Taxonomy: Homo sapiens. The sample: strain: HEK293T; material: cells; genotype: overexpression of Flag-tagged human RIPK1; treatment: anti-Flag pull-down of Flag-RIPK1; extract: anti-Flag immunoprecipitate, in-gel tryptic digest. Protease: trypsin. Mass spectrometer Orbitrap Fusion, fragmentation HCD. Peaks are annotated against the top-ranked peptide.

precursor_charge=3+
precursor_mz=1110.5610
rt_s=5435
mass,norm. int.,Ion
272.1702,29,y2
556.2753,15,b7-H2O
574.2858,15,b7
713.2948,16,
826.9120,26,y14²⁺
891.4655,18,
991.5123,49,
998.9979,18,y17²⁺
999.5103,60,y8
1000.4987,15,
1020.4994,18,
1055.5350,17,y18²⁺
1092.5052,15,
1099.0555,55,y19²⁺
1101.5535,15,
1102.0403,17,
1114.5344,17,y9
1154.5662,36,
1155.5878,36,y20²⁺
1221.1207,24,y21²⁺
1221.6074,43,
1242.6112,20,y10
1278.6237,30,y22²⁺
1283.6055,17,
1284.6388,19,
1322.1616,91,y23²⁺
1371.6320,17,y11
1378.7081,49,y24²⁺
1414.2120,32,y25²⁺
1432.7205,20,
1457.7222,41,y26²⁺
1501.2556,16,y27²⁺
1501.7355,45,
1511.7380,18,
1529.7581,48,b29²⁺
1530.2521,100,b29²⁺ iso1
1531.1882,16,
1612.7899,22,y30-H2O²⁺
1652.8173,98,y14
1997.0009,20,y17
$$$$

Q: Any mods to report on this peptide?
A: No modification to report.

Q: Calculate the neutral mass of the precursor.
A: From (m/z − 1.00728) × 3 we get 3328.661 Da.

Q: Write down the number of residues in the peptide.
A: Residue count: 31.

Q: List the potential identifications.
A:
1) SALGSSALSDMISISEKPLAEQDWYHGAIPR - high, 99%